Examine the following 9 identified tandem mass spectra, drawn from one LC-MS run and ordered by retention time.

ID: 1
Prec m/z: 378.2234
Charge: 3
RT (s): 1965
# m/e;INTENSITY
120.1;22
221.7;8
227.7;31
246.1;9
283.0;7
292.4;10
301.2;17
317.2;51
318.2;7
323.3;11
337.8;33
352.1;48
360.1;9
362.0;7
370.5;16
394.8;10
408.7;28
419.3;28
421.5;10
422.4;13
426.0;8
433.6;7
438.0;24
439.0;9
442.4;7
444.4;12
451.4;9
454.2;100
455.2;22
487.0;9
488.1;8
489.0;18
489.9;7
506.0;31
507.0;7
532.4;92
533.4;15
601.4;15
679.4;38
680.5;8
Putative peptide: (+304.21)-NIFHAAR
Probability: 99%
Marked peaks:
- 120.1: imm(F)
- 227.7: y4++
- 246.1: y2
- 301.2: y5++
- 317.2: y3
- 408.7: b4++
- 419.3: b1
- 444.4: b5++
- 454.2: y4
- 455.2: y4 isotope
- 532.4: b2
- 533.4: b2 isotope
- 601.4: y5
- 679.4: b3
- 680.5: b3 isotope

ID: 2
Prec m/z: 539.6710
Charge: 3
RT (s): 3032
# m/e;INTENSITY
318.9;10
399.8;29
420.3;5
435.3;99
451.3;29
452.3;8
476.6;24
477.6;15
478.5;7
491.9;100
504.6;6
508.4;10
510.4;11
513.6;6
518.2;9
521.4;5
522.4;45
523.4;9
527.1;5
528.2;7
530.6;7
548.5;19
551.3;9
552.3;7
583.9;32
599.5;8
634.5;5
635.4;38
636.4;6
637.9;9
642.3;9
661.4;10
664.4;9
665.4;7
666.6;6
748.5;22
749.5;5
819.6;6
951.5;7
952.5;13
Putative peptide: (+304.21)-DIQHAILAK(+304.21)
Probability: 99%
Marked peaks:
- 399.8: b4++
- 420.3: b1
- 435.3: b5++
- 451.3: y1
- 452.3: y1 isotope
- 491.9: b6++
- 522.4: y2
- 523.4: y2 isotope
- 548.5: b7++
- 583.9: b8++
- 599.5: y8++
- 635.4: y3
- 636.4: y3 isotope
- 661.4: b3
- 748.5: y4
- 749.5: y4 isotope
- 819.6: y5

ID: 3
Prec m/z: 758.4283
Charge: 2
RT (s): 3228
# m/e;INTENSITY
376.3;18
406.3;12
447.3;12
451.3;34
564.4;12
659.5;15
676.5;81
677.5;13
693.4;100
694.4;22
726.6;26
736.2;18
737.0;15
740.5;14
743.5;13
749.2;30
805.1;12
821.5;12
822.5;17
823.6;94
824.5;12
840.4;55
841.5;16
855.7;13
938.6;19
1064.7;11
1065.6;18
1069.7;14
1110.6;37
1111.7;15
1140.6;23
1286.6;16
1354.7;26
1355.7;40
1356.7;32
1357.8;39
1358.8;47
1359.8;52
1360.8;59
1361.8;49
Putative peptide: (+304.21)-AAMDFPGAK(+304.21)
Probability: 99%
Marked peaks:
- 376.3: b1
- 447.3: b2
- 451.3: y1
- 659.5: y4-NH3
- 676.5: y4
- 677.5: y4 isotope
- 693.4: b4
- 694.4: b4 isotope
- 749.2: prec-H2O++
- 822.5: b5-H2O
- 823.6: y5
- 824.5: y5 isotope
- 840.4: b5
- 841.5: b5 isotope
- 938.6: y6
- 1065.6: b8
- 1069.7: y7
- 1140.6: y8

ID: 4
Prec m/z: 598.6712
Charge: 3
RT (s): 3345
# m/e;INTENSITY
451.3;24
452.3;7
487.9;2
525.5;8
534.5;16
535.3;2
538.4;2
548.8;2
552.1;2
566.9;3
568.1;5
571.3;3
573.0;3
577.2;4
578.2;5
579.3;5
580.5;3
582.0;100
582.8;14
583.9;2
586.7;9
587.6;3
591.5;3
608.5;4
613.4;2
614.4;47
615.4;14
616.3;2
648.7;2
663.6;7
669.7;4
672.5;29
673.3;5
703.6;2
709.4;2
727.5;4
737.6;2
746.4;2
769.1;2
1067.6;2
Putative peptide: (+304.21)-TTVGMDGTLYK(+304.21)
Probability: 90%
Marked peaks:
- 451.3: y1
- 452.3: y1 isotope
- 534.5: b8++
- 582.0: b9-H2O++
- 614.4: y2
- 615.4: y2 isotope
- 672.5: b10++
- 709.4: y3-H2O
- 727.5: y3
- 1067.6: b8

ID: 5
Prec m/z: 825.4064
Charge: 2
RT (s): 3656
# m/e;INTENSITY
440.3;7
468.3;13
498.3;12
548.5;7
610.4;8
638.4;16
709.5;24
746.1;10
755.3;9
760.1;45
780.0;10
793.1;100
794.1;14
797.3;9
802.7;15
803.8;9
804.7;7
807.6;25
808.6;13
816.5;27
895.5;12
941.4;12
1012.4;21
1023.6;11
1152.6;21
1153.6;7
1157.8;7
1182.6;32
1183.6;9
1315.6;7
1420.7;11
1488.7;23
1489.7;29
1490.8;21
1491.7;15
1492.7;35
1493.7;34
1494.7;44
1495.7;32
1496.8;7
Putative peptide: (+304.21)-YGLAWQEYC(+57.02)R
Probability: 99%
Marked peaks:
- 440.3: a1
- 468.3: b1
- 498.3: y3
- 610.4: a3
- 638.4: b3
- 709.5: b4
- 755.3: y5
- 816.5: prec-H2O++
- 895.5: b5
- 941.4: y6
- 1012.4: y7
- 1023.6: b6
- 1152.6: b7
- 1153.6: b7 isotope
- 1182.6: y9
- 1183.6: y9 isotope
- 1315.6: b8

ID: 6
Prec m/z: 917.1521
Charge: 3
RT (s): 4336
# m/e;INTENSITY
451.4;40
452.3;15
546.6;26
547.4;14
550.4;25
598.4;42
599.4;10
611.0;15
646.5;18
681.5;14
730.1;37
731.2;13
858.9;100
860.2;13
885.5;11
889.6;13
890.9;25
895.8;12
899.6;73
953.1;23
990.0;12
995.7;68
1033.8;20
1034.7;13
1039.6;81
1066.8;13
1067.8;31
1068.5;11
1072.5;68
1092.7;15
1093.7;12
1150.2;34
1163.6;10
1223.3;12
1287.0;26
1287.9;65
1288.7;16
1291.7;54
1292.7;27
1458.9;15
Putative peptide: (+304.21)-MQAQASIEGAPEVTM(+15.99)SSLFK(+304.21)
Probability: 90%
Marked peaks:
- 451.4: y1
- 452.3: y1 isotope
- 598.4: y2
- 599.4: y2 isotope
- 611.0: b9++
- 646.5: b10++
- 681.5: y9++
- 730.1: y10++
- 858.9: y13++
- 885.5: y5
- 1067.8: b18-H2O++
- 1150.2: b19++
- 1163.6: b8
- 1291.7: b10
- 1292.7: b10 isotope
- 1458.9: y10

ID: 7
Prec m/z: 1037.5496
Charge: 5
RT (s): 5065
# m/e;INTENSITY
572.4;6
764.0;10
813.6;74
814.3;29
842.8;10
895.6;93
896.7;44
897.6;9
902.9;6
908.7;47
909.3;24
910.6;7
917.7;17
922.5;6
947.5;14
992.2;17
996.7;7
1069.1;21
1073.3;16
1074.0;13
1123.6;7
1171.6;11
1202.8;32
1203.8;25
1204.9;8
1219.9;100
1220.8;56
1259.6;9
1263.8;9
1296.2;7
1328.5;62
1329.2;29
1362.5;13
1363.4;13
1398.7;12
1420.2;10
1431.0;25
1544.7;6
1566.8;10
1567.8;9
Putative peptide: (+304.21)-APVPLLPPLPPPPPEPESSEDPTSPPEPQDLSSSVC(+57.02)K(+304.21)EEK(+304.21)
Probability: 90%
Marked peaks:
- 572.4: b3
- 895.6: b6
- 896.7: b6 isotope
- 909.3: b15++
- 1202.8: b9
- 1203.8: b9 isotope
- 1219.9: y16++
- 1328.5: y31+++
- 1362.5: y19++
- 1420.2: y20++

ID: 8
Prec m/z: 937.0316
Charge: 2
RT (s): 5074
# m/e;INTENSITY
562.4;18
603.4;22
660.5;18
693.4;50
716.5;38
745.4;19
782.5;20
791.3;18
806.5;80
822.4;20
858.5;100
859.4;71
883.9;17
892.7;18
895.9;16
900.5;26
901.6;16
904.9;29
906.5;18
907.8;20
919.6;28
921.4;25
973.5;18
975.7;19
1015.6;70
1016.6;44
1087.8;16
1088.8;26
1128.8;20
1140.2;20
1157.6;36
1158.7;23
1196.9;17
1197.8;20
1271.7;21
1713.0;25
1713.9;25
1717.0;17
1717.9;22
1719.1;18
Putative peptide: (+304.21)-GQLIALDLPMAVGDR
Probability: 90%
Marked peaks:
- 603.4: b3
- 716.5: b4
- 745.4: y7
- 858.5: y8
- 859.4: y8 isotope
- 900.5: b6
- 901.6: b6 isotope
- 973.5: y9
- 1015.6: b7
- 1016.6: b7 isotope
- 1128.8: b8
- 1157.6: y11
- 1158.7: y11 isotope

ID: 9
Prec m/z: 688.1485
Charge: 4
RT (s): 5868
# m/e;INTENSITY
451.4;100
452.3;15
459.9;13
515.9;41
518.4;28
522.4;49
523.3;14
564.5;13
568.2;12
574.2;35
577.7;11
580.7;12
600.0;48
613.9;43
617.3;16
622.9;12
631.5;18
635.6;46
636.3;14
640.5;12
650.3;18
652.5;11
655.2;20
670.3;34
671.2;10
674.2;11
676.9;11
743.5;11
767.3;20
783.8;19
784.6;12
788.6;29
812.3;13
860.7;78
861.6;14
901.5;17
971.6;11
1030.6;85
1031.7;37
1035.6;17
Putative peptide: (+304.21)-LEAGLIEPPFVPDPSVVYAK(+304.21)
Probability: 90%
Marked peaks:
- 451.4: y1
- 452.3: y1 isotope
- 522.4: y2
- 523.3: y2 isotope
- 640.5: y9++
- 788.6: b5
- 812.3: y12++
- 860.7: y13++
- 901.5: b6
- 1030.6: b7
- 1031.7: b7 isotope

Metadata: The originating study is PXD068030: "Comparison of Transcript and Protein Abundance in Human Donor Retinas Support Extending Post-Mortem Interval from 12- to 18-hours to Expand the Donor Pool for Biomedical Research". The sample material stems from Homo sapiens. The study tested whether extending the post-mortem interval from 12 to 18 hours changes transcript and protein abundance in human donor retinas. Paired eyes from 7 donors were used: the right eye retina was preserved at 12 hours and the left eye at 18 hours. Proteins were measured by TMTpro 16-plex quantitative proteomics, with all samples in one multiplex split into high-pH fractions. Sample conditions: material: retina (macular punch inferior to fovea); mixed in multiplex: post-mortem interval 12 h and 18 h, 7 donors; fraction: high pH fraction 29% acetonitrile. The protease used was trypsin. Mass spectrometer Orbitrap Eclipse, fragmentation CID. MS2 resolution: low (0.5 m/z tolerance).